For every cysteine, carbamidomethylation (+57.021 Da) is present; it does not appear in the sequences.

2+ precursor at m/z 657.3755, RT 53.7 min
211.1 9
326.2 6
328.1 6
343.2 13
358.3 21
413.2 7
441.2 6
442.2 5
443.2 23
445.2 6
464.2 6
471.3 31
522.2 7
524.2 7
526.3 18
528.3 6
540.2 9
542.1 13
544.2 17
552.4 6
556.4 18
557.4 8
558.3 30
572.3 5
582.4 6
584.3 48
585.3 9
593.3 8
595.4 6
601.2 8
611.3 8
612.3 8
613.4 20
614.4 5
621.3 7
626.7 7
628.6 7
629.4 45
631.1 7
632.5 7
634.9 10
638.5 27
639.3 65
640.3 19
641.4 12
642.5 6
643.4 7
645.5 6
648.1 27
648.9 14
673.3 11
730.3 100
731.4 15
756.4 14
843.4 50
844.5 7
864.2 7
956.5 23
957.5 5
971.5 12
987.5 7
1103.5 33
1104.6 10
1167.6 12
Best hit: PLFLLGDSQPVK
Confidence in the match: 99%
Could also be: n/a
Modifications: none
Elemental formula: C62H100N14O17
Theoretical neutral mass: 1312.7391 Da
Share of listed intensity explained: 56%
Bond coverage: 8 of 11
Neutral mass: 1312.736 Da
Cleavage: one end was not made by the enzyme
Order not fixed by the main ion series: P1-L2, S8-Q9, P10-V11
Ions assigned:
- b(2), 211.1
- y(3)-NH3, 326.2
- y(3), 343.2
- b(3), 358.3
- a(4), 443.2
- y(4) or b(4), 471.3
- y(5)-H2O, 540.2
- y(10)²⁺, 552.4
- a(5), 556.4
- y(5), 558.3
- b(5), 584.3
- b(5) 13C, 585.3
- a(6), 613.4
- b(6), 641.4
- b(6) 13C, 642.5
- y(6), 673.3
- y(7), 730.3
- y(7) 13C, 731.4
- b(7), 756.4
- y(8), 843.4
- y(8) 13C, 844.5
- y(9), 956.5
- y(9) 13C, 957.5
- b(9), 971.5
- y(10), 1103.5
- y(10) 13C, 1104.6
- b(11), 1167.6

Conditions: Sample details: run type: standard; material: synthetic tryptic peptide pool. Spectra were acquired by CID fragmentation; the instrument was Orbitrap Fusion ETD. Fragments were measured at unit resolution, so match them within 0.5 m/z. These are synthetic peptides, not a digest.